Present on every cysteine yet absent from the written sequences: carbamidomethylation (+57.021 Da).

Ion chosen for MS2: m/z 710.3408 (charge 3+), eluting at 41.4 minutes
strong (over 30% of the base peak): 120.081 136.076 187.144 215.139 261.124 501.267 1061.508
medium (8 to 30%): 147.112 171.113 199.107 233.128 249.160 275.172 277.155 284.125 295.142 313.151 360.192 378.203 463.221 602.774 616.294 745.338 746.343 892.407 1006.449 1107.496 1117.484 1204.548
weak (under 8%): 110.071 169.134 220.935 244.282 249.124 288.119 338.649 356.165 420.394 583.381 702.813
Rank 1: TLYLADTFPTNFEDPEGAK, 99%
Chemical formula: C97H141N21O33
Mass error: +0.2 ppm
Explained intensity: 76%
Cleavages seen: 11 of 18
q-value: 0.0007
Observed mass: 2128.001 Da
Residues whose order the peaks leave open: T1-L2, L4-F8, P15-E16, G17-A18
Matched peaks:
- 147.112: y1
- 275.172: y3
- 501.267: y5
- 616.294: y6
- 745.338: y7
- 892.407: y8
- 1006.449: y9
- 1107.496: y10
- 1204.548: y11
- 602.774: y11++
- 215.139: b2
- 378.203: b3
- 360.192: b3-H2O
- 187.144: a2
- 171.113: internal PT-CO
- 199.107: internal PT
- 249.124: internal TF
- 249.160: internal LY-CO
- 277.155: internal LY
- 284.125: internal PEG
- 288.119: internal ADT
- 295.142: internal PTN-H2O
- 313.151: internal PTN
- 463.221: internal YLAD
- 120.081: imm. F
- 136.076: imm. Y

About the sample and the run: Digestion enzyme: trypsin. The instrument in this experiment was Q Exactive.